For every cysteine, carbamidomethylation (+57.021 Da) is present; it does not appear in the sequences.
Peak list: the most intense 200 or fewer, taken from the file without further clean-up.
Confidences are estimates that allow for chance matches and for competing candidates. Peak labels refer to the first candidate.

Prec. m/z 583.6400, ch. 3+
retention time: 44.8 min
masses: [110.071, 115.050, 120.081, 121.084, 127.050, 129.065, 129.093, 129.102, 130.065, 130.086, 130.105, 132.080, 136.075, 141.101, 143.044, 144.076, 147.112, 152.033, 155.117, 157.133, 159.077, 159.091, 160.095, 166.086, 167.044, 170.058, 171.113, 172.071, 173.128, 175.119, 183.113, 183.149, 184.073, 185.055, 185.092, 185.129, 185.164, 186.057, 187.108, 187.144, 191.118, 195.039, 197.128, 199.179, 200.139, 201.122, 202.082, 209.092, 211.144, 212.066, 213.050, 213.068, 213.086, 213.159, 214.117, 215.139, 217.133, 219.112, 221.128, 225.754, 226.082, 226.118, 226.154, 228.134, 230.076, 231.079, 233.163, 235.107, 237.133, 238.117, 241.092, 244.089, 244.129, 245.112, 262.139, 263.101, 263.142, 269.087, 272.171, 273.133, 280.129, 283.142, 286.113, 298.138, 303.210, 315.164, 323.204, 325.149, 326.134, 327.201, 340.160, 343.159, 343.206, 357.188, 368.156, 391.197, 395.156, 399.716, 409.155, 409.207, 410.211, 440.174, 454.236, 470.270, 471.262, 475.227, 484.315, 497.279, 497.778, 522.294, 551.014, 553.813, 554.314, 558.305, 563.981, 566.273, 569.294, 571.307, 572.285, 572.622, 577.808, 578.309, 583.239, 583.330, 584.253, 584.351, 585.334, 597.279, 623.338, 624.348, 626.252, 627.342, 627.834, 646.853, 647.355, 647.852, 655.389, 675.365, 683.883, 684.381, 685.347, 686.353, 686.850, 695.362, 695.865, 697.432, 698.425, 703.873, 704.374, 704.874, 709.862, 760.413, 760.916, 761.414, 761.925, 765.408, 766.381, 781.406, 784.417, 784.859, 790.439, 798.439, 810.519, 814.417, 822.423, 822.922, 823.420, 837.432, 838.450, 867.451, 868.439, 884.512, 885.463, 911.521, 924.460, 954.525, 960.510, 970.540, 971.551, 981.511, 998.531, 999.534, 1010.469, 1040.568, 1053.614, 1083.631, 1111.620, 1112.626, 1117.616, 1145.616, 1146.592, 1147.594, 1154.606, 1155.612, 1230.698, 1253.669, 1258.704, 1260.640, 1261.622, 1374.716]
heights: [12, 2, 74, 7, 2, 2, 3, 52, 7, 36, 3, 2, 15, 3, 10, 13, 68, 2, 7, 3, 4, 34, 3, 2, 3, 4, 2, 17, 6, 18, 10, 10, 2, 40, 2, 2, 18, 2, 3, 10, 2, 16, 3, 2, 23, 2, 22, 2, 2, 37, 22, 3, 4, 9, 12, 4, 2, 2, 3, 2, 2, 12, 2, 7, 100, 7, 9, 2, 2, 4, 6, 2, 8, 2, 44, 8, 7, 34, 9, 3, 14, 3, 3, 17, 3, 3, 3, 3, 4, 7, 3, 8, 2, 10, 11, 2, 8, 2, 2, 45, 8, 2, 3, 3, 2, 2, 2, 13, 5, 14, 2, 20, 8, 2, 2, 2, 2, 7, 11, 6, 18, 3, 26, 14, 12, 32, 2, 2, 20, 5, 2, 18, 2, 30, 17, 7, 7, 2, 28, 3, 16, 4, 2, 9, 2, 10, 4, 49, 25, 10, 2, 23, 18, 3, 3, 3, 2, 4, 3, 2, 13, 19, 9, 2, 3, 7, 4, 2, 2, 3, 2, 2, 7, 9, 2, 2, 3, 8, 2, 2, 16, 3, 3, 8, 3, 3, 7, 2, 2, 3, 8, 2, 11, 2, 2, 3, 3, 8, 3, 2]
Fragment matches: 147.112 is y1 +K | 262.139 is y2 +D | 409.207 is y3 +F | 522.294 is y4 +I | 623.338 is y5 +T | 837.432 is y7 +DV | 553.813 is y9^2+ +LR | 646.853 is y10^2+ +W | 703.873 is y11^2+ +N | 760.413 is y12^2+ +I | 230.076 is b2 +DN | 343.159 is b3 +I | 129.102 is y1-H2O | 130.086 is y1-NH3 | 244.129 is y2-H2O | 245.112 is y2-NH3 | 391.197 is y3-H2O | 695.362 is y11-NH3^2+ | 212.066 is b2-H2O | 213.050 is b2-NH3 | 325.149 is b3-H2O | 326.134 is b3-NH3 | 440.174 is b4-NH3 | 626.252 is b5-NH3 | 1010.469 is b8-NH3 | 202.082 is a2 | 315.164 is a3 | 173.128 is int(VT-CO) | 183.113 is int(VT-H2O) | 187.144 is int(TI-CO) | 197.128 is int(TI-H2O) | 200.139 is int(NI-CO) | 201.122 is int(VT) | 215.139 is int(TI) | 228.134 is int(NI) | 235.107 is int(FD-CO) | 263.101 is int(FD) | 120.081 is imm F | 159.091 is imm W | 121.084 is imm F iso1 | 130.105 is y1-H2O iso1 | 160.095 is imm W iso1 | 213.068 is b2-H2O iso1 | 231.079 is b2 iso1 | 263.142 is y2 iso1 | 410.211 is y3 iso1 | 554.314 is y9^2+ iso1 | 647.355 is y10^2+ iso1 | 647.852 is y10^2+ iso2 | 695.865 is y11-NH3^2+ iso1 | 704.374 is y11^2+ iso1 | 704.874 is y11^2+ iso2 | 760.916 is y12^2+ iso1 | 761.414 is y12^2+ iso2
Sequences that fit: {"DNINWLRDVTIFDK": "99%"}
PTMs: none; Error: +5.0 ppm; Cleavages seen: 10 of 13; Protein's organism: Homo sapiens; Residues whose order the peaks leave open: D1-N2, L6-R7, D8-V9

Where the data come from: The specimen is from Homo sapiens. Sample conditions: material: urine; clinical group: healthy; extract: protein fraction (ultrafiltration retentate, digested); fraction: fraction 6; method: LC-MS/MS, Q Exactive. The technique used to fragment the peptides was HCD.